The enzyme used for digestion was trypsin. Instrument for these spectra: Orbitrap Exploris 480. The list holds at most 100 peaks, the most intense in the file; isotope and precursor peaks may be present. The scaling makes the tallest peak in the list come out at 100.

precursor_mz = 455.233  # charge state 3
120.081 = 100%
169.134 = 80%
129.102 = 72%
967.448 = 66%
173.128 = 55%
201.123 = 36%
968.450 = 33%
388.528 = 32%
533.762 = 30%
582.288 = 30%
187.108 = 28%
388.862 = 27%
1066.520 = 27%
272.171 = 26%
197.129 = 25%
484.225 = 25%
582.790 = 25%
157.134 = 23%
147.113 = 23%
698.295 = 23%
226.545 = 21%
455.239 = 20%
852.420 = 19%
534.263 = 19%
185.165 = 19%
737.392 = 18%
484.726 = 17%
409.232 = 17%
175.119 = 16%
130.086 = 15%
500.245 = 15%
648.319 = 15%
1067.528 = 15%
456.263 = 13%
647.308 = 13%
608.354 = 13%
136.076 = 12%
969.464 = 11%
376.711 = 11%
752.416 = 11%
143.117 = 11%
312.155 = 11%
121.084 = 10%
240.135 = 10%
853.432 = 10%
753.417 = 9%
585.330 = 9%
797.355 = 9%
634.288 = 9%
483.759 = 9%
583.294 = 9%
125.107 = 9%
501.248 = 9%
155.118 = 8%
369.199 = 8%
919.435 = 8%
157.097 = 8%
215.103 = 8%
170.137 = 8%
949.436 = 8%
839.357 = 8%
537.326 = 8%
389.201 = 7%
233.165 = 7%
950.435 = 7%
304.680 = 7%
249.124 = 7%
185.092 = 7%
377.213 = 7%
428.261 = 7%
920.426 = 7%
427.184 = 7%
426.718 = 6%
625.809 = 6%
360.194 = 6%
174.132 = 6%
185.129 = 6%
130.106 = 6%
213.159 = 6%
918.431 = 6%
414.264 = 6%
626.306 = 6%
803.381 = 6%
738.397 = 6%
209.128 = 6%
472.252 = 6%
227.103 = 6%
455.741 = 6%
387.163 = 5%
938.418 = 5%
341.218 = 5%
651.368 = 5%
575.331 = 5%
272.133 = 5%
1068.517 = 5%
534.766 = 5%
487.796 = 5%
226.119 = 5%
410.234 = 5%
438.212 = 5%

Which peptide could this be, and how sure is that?
1. LSPVDDEGRFTK, probability 99%

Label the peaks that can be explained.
[(120.08, "imm(F)"), (121.08, "imm(F) M+1"), (129.10, "y1-H2O"), (130.09, "y1-NH3"), (130.11, "y1-H2O M+1"), (147.11, "y1"), (173.13, "a2"), (174.13, "a2 M+1"), (201.12, "b2"), (304.68, "y5++"), (312.16, "internal-PVD"), (360.19, "y6-H2O++"), (369.20, "y6++"), (388.53, "y10+++"), (388.86, "y10+++ M+1"), (426.72, "y7++"), (427.18, "internal-PVDD"), (484.23, "y8++"), (484.73, "y8++ M+1"), (533.76, "y9++"), (534.26, "y9++ M+1"), (534.77, "y9++ M+2"), (582.29, "y10++"), (582.79, "y10++ M+1"), (583.29, "y10++ M+2"), (608.35, "y5"), (625.81, "y11++"), (626.31, "y11++ M+1"), (737.39, "y6"), (738.40, "y6 M+1"), (852.42, "y7"), (949.44, "y8-H2O"), (950.44, "y8-H2O M+1"), (967.45, "y8"), (968.45, "y8 M+1"), (1066.52, "y9"), (1067.53, "y9 M+1")]